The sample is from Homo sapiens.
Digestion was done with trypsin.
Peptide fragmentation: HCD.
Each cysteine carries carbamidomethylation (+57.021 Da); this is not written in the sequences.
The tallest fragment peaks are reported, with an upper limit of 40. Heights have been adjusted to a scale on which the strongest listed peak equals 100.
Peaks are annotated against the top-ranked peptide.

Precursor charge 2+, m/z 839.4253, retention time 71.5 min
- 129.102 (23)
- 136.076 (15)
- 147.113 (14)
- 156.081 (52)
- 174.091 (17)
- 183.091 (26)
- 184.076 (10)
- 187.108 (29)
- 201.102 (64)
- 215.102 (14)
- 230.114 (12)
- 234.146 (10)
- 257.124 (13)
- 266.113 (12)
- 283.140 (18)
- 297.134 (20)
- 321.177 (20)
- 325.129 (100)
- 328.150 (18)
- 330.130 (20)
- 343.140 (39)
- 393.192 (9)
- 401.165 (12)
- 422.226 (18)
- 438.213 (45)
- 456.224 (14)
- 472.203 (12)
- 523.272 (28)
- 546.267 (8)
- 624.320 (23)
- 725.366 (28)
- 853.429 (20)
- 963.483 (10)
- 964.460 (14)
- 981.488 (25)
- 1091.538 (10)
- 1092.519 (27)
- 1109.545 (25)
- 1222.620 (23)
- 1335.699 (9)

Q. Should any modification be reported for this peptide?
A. Modified: yes (acetylation on the N-terminus).

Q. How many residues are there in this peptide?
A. 14 amino acid residues.

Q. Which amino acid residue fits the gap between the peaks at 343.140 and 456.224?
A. They sit 113.084 apart, and that matches leucine or isoleucine (L/I) (residue mass 113.084).

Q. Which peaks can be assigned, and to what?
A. 147.113 = y1 | 234.146 = y2 | 321.177 = y3 | 422.226 = y4 | 523.272 = y5 | 624.320 = y6 | 725.366 = y7 | 853.429 = y8 | 981.488 = y9 | 1109.545 = y10 | 1222.620 = y11 | 1335.699 = y12 | 343.140 = b2 | 456.224 = b3 | 129.102 = y1-H2O | 963.483 = y9-H2O | 964.460 = y9-NH3 | 1091.538 = y10-H2O | 1092.519 = y10-NH3 | 546.267 = y10-H2O++ | 325.129 = b2-H2O | 438.213 = b3-H2O | 201.102 = a1 | 230.114 = internal QT | 257.124 = internal QQ

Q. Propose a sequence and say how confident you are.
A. (+42.01)-WNLLQQQTTTTSSK
P(correct): 0.99
Lower-ranked matches: none

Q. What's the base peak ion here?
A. m/z 325.129 is assigned as b2-H2O, that is, the first 2 residues (WN), charge 1+ after loss of water.

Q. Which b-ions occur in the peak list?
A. b2 and b3.

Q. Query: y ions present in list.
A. y1, y2, y3, y4, y5, y6, y7, y8, y9, y10, y11 and y12.

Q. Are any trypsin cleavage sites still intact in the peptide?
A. There are none.